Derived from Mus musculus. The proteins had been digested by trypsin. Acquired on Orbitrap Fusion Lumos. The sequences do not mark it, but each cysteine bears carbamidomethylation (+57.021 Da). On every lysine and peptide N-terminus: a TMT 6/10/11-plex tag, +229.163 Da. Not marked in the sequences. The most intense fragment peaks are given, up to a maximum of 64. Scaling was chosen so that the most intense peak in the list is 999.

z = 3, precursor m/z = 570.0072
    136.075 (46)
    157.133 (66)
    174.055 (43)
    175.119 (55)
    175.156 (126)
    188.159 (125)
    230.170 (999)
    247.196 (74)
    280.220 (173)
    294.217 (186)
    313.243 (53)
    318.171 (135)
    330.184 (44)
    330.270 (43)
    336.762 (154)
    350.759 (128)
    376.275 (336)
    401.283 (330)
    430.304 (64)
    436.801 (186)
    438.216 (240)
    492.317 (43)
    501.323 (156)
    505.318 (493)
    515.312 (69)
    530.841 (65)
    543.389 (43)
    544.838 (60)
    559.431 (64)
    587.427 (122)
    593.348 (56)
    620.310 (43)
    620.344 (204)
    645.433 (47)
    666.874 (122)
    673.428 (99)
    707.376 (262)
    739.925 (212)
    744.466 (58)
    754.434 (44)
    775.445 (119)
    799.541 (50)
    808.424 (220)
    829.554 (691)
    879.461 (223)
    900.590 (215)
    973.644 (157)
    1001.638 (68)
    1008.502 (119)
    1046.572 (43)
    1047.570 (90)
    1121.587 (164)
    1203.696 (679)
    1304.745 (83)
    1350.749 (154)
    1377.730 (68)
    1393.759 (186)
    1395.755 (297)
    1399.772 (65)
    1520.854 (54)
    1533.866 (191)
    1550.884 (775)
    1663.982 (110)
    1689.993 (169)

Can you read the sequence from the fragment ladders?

The neutral mass is 1707.000 Da for the 3+ precursor at m/z 570.0072.

Beginning at water plus a proton (19.018), read the y ions from the C-terminus:
y1 376.275: +357.257 = K(+229.16)
y2 505.318: +129.043 = E
y3 620.344: +115.026 = D
y4 707.376: +87.032 = S
y5 808.424: +101.048 = T
y6 879.461: +71.037 = A
y7 1008.502: +129.041 = E
y8 1121.587: +113.085 = L/I
Difference between MH+ and the last y ion: 586.42 = K(+229.16) with the terminal +229.16

The b-ion series, read from the N-terminus, with a start of 1.007 (one proton):
b1 587.427: +586.420 = K(+229.16) with the terminal +229.16
b3 829.554: +242.127 = a gap that fits E + L/I (order open)
b4 900.590: +71.036 = A
b5 1001.638: +101.048 = T
b7 1203.696: +202.058 = a gap that fits A + M, or D + S (order open)
Whole peptide (MH+, less water) minus the last b ion: 486.30 = a gap that fits E + K(+229.16) (order open)

Assigned peptide KLEATSDEK, theoretical mass 1707.002 Da. These steps cannot tell L from I.

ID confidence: very strong
Fragment assignments:
- 376.275: y1
- 505.318: y2
- 620.344: y3
- 707.376: y4
- 808.424: y5
- 879.461: y6
- 1008.502: y7
- 1121.587: y8
- 587.427: b1
- 294.217: b1(2+)
- 350.759: b2(2+)
- 829.554: b3
- 900.590: b4
- 1001.638: b5
- 501.323: b5(2+)
- 544.838: b6(2+)
- 1203.696: b7
- 666.874: b8(2+)
- 492.317: b5-H2O(2+)
- 593.348: b7-H2O(2+)
- 559.431: a1
- 973.644: a5
- 230.170: whole tag